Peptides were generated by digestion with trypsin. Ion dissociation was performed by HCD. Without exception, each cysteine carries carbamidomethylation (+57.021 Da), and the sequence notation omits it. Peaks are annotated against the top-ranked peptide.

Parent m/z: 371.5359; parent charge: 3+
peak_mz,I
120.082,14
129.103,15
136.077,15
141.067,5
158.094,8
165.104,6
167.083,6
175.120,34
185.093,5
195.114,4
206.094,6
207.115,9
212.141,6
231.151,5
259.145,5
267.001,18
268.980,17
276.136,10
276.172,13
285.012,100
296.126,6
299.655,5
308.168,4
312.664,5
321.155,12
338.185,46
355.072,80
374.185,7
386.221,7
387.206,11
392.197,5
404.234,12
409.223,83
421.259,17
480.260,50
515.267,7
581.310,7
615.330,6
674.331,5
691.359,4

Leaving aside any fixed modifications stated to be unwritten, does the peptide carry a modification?
Nope.

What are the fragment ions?
y1 +R = 175.120, y2 +Y = 338.185, y3 +A = 409.223, y4 +A = 480.260, y5 +T = 581.310, b2 +KF = 276.172, b3 +Q = 404.234, y1-NH3 = 158.094, y2-NH3 = 321.155, y3-NH3 = 392.197, y6-H2O = 691.359, b2-NH3 = 259.145, b3-H2O = 386.221, b3-NH3 = 387.206, b4-NH3 = 515.267, b5-H2O = 615.330, b5-H2O 2+ = 308.168, int. FQ = 276.136, imm. F = 120.082, imm. Y = 136.077

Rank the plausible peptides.
#1 KFQQTAAYR (prob. 0.99)

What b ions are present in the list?
b2 and b3.